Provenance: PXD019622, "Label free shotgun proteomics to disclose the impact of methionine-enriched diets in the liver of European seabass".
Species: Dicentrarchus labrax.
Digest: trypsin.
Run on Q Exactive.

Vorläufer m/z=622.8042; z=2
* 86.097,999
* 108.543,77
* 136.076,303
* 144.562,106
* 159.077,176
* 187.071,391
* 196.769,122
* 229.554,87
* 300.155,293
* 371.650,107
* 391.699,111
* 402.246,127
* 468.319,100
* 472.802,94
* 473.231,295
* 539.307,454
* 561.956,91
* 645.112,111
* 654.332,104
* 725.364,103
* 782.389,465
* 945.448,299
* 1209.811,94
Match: GEIYGADHGVAR (prob. 99%)
Modified residues: none
Molecular formula: C53H81N17O18
Calculated monoisotopic mass: 1243.5945 Da
Share of listed intensity explained: 81%
Backbone bonds with an ion: 7 of 11
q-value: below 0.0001
Protein match: All-trans-retinol 13,14-reductase (retsat.2, A0A8C4HDT6)
Residues: 493-504
Organism: Dicentrarchus labrax
Precursor neutral mass: 1243.594 Da
Order not fixed by the main ion series: G1-E2, G9-R12
Peak assignments:
m/z 86.097: immonium L/I
m/z 136.076: immonium Y
m/z 159.077: a2
m/z 187.071: b2
m/z 300.155: b3
m/z 391.699: y8++
m/z 402.246: y4
m/z 473.231: y9++
m/z 539.307: y5
m/z 654.332: y6
m/z 725.364: y7
m/z 782.389: y8
m/z 945.448: y9